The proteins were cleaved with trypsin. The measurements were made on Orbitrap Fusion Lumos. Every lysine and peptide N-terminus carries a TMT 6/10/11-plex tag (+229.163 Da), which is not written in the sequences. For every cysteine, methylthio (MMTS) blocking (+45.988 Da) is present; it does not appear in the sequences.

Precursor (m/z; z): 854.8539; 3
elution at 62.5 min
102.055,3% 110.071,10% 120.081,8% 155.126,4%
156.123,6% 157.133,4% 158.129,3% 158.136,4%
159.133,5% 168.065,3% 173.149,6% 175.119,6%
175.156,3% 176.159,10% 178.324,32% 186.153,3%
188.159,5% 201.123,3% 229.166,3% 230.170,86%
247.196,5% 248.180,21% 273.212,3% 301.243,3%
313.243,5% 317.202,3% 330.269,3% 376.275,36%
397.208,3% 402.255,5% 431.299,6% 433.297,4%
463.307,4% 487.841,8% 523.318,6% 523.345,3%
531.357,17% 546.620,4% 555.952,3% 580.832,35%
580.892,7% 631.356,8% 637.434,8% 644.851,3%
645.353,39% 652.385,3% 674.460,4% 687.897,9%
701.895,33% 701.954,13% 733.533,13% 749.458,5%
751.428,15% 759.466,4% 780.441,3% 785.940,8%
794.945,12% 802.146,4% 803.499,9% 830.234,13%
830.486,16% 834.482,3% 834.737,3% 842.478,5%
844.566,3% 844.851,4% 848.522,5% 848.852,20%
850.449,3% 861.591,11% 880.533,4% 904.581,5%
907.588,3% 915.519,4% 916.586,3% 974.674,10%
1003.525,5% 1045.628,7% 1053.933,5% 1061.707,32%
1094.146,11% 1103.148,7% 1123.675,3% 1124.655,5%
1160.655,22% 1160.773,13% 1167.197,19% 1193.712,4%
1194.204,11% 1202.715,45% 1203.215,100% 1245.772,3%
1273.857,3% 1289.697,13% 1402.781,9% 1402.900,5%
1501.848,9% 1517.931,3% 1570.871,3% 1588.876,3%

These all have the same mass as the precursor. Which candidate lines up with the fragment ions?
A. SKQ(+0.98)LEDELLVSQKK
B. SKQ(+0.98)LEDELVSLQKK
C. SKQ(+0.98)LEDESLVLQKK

B fits best. A count of matched b and y ions gives 29 for A, 37 for B and 29 for C.

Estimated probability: 0.99
Marked peaks:
mz,ion
376.275,y1
733.533,y2
861.591,y3
431.299,y3(2+)
974.674,y4
487.841,y4(2+)
1061.707,y5
531.357,y5(2+)
1160.773,y6
580.892,y6(2+)
1273.857,y7
637.434,y7(2+)
1402.900,y8
701.954,y8(2+)
1517.931,y9
759.466,y9(2+)
880.533,y11(2+)
1123.675,y13(2+)
749.458,y13(3+)
317.202,b1
674.460,b2
803.499,b3
402.255,b3(2+)
916.586,b4
1045.628,b5
523.318,b5(2+)
1160.655,b6
580.832,b6(2+)
1289.697,b7
645.353,b7(2+)
1402.781,b8
701.895,b8(2+)
1501.848,b9
751.428,b9(2+)
1588.876,b10
794.945,b10(2+)
915.519,b12(2+)
1094.146,b13(2+)
844.566,y3-NH3
1570.871,b10-H2O
785.940,b10-H2O(2+)
842.478,b11-H2O(2+)
848.852,parent-H2O(3+)
201.123,internal SL
102.055,imm E
230.170,cleaved tag